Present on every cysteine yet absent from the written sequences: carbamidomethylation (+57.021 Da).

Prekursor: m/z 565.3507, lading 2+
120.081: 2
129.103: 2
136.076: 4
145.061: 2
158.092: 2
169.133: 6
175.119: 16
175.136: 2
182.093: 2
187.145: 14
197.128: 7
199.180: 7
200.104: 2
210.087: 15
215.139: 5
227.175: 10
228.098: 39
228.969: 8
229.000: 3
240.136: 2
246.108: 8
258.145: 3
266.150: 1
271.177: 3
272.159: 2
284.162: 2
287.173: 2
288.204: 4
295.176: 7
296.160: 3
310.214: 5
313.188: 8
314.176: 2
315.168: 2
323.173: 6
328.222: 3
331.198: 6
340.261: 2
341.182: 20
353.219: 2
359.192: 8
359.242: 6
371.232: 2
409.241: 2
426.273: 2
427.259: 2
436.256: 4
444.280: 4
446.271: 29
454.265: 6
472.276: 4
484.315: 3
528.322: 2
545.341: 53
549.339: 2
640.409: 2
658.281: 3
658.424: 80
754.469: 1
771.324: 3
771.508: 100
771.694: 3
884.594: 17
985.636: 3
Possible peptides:
- GSTILLVSALR (99%)
Mods: none
Elemental formula: C50H92N14O15
Precursor error: +0.2 ppm
Share of listed intensity explained: 82%
Precursor neutral mass: 1128.687 Da
Stretches of unproven order: G1-S2
Fragment annotation:
145.061  b2
158.092  y1-NH3
175.119  y1
187.145  TI-CO internal
197.128  TI-H2O internal
199.180  IL-CO internal
215.139  TI internal
227.175  IL internal
228.098  b3-H2O
240.136  VSA-H2O internal
246.108  b3
258.145  VSA internal
271.177  y2-NH3
272.159  SAL internal
288.204  y2
310.214  TIL-H2O internal
328.222  TIL internal
331.198  a4
340.261  ILL internal
341.182  b4-H2O
359.192  b4
359.242  y3
371.232  LVSA internal
444.280  a5
446.271  y4
454.265  b5-H2O
472.276  b5
484.315  y9-H2O²⁺
545.341  y5
640.409  y6-H2O
658.424  y6
771.508  y7
884.594  y8
985.636  y9

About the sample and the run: Experimental condition: organism: Metallosphaera javensis and Candidatus Micrarchaeota ARM-1; material: whole cells; treatment: co-culture with symbiont ARM-1. The proteins had been digested by trypsin. Setup: Orbitrap Exploris 480, HCD.